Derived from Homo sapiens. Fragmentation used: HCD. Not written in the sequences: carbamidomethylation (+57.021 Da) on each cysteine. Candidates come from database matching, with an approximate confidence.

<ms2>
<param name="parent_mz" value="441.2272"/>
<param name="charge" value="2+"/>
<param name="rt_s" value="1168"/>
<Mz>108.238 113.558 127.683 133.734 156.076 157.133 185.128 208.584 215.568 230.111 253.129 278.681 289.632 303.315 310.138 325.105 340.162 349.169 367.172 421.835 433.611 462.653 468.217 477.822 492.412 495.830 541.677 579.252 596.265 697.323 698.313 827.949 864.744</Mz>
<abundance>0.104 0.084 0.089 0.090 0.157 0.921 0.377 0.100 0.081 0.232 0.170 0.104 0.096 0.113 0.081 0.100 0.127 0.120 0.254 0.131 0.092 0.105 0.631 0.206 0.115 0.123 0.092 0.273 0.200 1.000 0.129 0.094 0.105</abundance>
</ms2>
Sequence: ALTQTGGPH, 0.99
Elemental formula: C37H60N12O13 | Mass error: -0.5 ppm | Bonds covered: 5 of 8 | Taxon: Homo sapiens | Observed mass: 880.440 Da
Assignments: y1 156.076, a2 157.133, b2 185.128, int(TQ) 230.111, y2 253.129, y7-H2O++ 340.162, y7++ 349.169, y4 367.172, y5 468.217, y6-NH3 579.252, y7 697.323